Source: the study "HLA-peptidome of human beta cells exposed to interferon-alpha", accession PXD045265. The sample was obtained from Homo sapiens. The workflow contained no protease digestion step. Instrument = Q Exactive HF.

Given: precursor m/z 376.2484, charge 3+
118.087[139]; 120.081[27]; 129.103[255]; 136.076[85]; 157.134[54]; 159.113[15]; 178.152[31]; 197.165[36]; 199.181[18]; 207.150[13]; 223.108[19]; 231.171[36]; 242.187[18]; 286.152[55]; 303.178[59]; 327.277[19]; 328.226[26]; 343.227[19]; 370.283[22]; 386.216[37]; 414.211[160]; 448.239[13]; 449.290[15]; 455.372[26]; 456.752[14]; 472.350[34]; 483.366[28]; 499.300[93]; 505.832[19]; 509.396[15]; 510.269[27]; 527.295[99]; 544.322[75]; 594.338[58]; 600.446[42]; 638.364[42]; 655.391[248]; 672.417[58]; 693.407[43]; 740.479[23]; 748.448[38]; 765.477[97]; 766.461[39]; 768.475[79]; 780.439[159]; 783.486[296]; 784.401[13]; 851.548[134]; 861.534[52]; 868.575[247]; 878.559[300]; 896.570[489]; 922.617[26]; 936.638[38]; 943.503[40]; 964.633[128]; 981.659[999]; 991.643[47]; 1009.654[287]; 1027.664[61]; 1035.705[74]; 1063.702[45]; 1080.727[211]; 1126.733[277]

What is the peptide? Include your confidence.
REQLKKLLV - 99%

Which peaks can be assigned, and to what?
[(118.087, "y1 +V"), (231.171, "y2 +L"), (472.350, "y4 +KL"), (600.446, "y5 +K"), (286.152, "b2 +RE"), (414.211, "b3 +Q"), (527.295, "b4 +L"), (655.391, "b5 +K"), (783.486, "b6 +K"), (896.570, "b7 +L"), (1009.654, "b8 +L"), (510.269, "b4-NH3"), (638.364, "b5-NH3"), (765.477, "b6-H2O"), (766.461, "b6-NH3"), (878.559, "b7-H2O"), (991.643, "b8-H2O"), (386.216, "a3"), (499.300, "a4"), (868.575, "a7"), (981.659, "a8"), (1126.733, "p"), (370.283, "int LKK"), (483.366, "int LKKL")]

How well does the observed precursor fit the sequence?
By calculation the m/z is 376.2484, which means an error of 0.0 ppm.

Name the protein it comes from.
Probable ATP-dependent RNA helicase DHX35 (DHX35, Q9H5Z1), residues 582 to 590.

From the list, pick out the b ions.
b2, b3, b4, b5, b6, b7 and b8.